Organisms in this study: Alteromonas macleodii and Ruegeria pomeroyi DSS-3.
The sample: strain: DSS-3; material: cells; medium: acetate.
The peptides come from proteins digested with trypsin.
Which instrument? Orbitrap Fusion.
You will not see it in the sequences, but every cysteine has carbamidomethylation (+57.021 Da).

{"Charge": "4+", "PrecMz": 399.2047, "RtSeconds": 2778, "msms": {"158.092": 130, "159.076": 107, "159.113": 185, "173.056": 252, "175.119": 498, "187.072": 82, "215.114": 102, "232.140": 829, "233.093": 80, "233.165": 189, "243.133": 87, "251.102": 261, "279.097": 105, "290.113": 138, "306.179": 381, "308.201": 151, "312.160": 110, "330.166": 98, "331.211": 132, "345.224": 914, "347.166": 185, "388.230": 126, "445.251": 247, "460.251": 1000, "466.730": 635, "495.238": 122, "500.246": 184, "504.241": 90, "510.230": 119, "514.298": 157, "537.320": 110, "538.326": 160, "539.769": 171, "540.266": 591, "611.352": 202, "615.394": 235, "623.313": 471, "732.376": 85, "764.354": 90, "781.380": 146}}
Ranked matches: {"LRDDYTKDAAGGVGR": "99%"}
Modified residues: none
Elemental formula: C66H108N22O24
Calculated monoisotopic mass: 1592.7907 Da
Error: -0.6 ppm
Matched intensity: 26%
Bond coverage: 8 of 14
Organism: Ruegeria pomeroyi
Neutral mass: 1592.790 Da
Order not fixed by the main ion series: L1-D4, Y5-T6, K7-D8
Matched peaks: 175.12 (y1+) | 232.14 (y2+) | 331.21 (y3+) | 388.23 (y4+) | 445.25 (y5+) | 500.25 (b4+) | 764.35 (b6+) | 504.24 (b8++) | 158.09 (y1-NH3+) | 215.11 (y2-NH3+) | 495.24 (b8-H2O++)